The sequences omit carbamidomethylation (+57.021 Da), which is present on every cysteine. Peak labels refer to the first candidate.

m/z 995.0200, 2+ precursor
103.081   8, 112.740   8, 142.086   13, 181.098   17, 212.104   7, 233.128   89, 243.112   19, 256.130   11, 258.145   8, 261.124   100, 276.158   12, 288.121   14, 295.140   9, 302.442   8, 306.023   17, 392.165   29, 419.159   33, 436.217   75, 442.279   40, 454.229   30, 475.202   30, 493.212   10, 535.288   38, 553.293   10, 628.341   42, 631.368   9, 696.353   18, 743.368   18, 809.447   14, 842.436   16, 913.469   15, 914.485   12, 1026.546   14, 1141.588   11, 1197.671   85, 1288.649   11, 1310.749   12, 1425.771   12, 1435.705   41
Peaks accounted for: 212.104 = internal PN; 233.128 = a2; 243.112 = b2-H2O; 258.145 = y2-H2O; 261.124 = b2; 276.158 = y2; 288.121 = internal TAD; 392.165 = b3; 419.159 = internal MTAD; 454.229 = internal LPNE; 475.202 = b4-H2O; 493.212 = b4; 631.368 = y5; 696.353 = internal PNELIE; 1197.671 = y10; 1310.749 = y11; 1425.771 = y12
Candidates, best first:
  [Acetyl]-AFMTADLPNELIELLEK	good
Mods: acetylation on the N-terminus
Formula: C90H145N19O29S
Mass error: +3.9 ppm
Bonds covered: 8 of 16
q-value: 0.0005
Precursor neutral mass: 1988.025 Da
Stretches of unproven order: A1-F2, P8-I12, E13-L15, E16-K17

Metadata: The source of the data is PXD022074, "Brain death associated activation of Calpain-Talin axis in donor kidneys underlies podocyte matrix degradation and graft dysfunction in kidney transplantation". The biological source of the sample is Homo sapiens. Conditions of this sample: run type: fraction series; material: kidney cortex biopsy, pooled; fraction: gel slice 10. The digest was prepared with trypsin. Instrument: Q Exactive HF.